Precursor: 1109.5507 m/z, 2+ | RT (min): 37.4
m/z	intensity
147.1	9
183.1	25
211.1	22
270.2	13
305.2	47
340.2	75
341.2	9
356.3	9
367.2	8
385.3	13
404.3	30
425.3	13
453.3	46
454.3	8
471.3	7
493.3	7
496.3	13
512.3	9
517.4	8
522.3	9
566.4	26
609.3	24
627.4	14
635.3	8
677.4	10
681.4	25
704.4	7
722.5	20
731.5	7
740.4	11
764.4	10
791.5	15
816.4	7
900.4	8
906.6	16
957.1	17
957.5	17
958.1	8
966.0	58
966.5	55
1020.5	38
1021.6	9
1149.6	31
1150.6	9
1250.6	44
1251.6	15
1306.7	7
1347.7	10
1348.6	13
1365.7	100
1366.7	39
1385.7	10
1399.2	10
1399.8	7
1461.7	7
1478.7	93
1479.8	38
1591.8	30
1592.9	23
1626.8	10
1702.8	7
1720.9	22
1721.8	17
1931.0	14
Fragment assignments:
305.2 → y3 +SAK
404.3 → y4 +V
517.4 → y5 +I
677.4 → y6 +C[+57.0215]
791.5 → y7 +N
906.6 → y8 +D
1020.5 → y9 +N
1149.6 → y10 +E
1250.6 → y11 +T
1365.7 → y12 +D
1478.7 → y13 +L
1591.8 → y14 +I
1720.9 → y15 +E
1931.0 → y17 +PI
966.0 → y17++
385.3 → b4
627.4 → b6 +IE
740.4 → b7 +I
566.4 → y10-H2O++
1347.7 → y12-H2O
1348.6 → y12-NH3
1461.7 → y13-NH3
1702.8 → y15-H2O
957.1 → y17-H2O++
270.2 → b3-H2O
367.2 → b4-H2O
609.3 → b6-H2O
722.5 → b7-H2O
1399.8 → a13
147.1 → a2 or y1
1021.6 → y9 M+1
1150.6 → y10 M+1
1251.6 → y11 M+1
1366.7 → y12 M+1
1479.8 → y13 M+1
1592.9 → y14 M+1
1721.8 → y15 M+1
Best match: SSIPIEILDTENDNC[+57.0215]IVSAK (prob. 0.99)
Elemental formula: C93H156N24O36S
Mass error: +1.5 ppm
Share of listed intensity explained: 67%
Cleavages seen: 15 of 19
Species: Nitrosopumilus maritimus
Neutral mass: 2217.087 Da
Residues the ladder does not order: S1-I3, S18-K20

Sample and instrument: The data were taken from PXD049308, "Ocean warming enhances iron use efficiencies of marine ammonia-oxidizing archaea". The sample comes from Nitrosopumilus maritimus SCM1. Conditions of this sample: strain: SCM1; material: whole cells; medium: trace metal clean medium with 1 mM ammonia. The peptides come from proteins digested with trypsin. Tandem mass spectra were obtained on Orbitrap Fusion. The fragment scans are low resolution (about ±0.5 m/z).